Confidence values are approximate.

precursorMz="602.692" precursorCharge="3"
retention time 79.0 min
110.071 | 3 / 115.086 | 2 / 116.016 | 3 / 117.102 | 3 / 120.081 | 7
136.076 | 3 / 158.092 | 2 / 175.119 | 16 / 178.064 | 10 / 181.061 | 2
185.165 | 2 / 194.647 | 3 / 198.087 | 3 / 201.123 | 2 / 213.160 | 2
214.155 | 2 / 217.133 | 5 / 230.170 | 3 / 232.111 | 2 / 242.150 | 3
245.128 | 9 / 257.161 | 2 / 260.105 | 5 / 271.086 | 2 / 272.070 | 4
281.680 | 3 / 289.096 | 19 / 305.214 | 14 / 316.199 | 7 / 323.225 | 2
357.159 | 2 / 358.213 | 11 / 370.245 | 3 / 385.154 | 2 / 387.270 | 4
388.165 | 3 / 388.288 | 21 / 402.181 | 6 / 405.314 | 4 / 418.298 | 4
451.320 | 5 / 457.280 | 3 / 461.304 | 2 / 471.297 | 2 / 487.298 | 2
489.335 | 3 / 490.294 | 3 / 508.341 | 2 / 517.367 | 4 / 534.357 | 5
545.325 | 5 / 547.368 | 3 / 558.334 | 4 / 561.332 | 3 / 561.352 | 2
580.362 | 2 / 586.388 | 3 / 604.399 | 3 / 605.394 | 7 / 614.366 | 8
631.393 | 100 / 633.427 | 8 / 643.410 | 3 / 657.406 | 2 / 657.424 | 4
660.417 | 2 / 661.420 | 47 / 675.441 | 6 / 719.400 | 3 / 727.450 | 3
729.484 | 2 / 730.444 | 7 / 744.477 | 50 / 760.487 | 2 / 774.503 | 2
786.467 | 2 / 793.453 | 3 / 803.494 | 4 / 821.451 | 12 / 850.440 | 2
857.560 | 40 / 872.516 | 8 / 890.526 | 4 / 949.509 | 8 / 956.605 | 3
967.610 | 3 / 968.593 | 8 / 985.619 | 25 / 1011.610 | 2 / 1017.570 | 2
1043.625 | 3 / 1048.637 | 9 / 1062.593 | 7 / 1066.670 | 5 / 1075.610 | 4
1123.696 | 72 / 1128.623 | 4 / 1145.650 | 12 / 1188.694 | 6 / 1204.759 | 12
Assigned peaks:
m/z 120.081: imm F
m/z 158.092: y1-NH3
m/z 175.119: y1
m/z 185.165: internal LV-CO
m/z 213.160: internal LV
m/z 214.155: internal QL-CO
m/z 217.133: internal PF-CO
m/z 232.111: internal VC(cam)-CO
m/z 242.150: internal QL
m/z 245.128: internal PF
m/z 257.161: y2-NH3
m/z 260.105: internal VC(cam)
m/z 281.680: b2(2+)
m/z 289.096: internal C(cam)Q
m/z 305.214: cleaved tag
m/z 316.199: y5(2+)
m/z 358.213: internal LPF
m/z 370.245: y3-NH3
m/z 387.270: y3
m/z 388.165: internal VC(cam)Q
m/z 402.181: internal C(cam)QL
m/z 405.314: a1
m/z 457.280: internal PFLV
m/z 471.297: internal LLPF
m/z 534.357: a2
m/z 545.325: b2-NH3
m/z 614.366: y5-NH3
m/z 631.393: y5
m/z 633.427: a3
m/z 643.410: b3-H2O
m/z 661.420: b3
m/z 727.450: y6-NH3
m/z 744.477: y6
m/z 793.453: a4
m/z 821.451: b4
m/z 857.560: y7
m/z 949.509: b5
m/z 968.593: y8-NH3
m/z 985.619: y8
m/z 1062.593: b6
m/z 1128.623: y9-NH3
m/z 1145.650: y9
Match: K(tmtpro)EVC(cam)QLLPFLVR, probability 70%; (tmtpro)-KEVC(cam)QLLPFLVR, probability 25%
The doubt is over which residue is modified.
From protein: Neurochondrin (Ncdn, O35095); Species: Rattus norvegicus

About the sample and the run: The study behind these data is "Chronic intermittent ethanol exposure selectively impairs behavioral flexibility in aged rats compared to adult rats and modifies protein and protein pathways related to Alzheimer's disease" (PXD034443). Material from Rattus norvegicus was analysed. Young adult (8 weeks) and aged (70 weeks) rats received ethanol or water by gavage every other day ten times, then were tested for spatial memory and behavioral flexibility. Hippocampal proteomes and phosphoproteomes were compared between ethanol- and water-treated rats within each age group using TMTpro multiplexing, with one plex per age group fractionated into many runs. Sample details: material: hippocampus; time: young adult (8 weeks old at start); tmt mix: ethanol gavage and water gavage rats; fraction: 15. Protein cleavage by trypsin. Mass spectrometer: Q Exactive HF.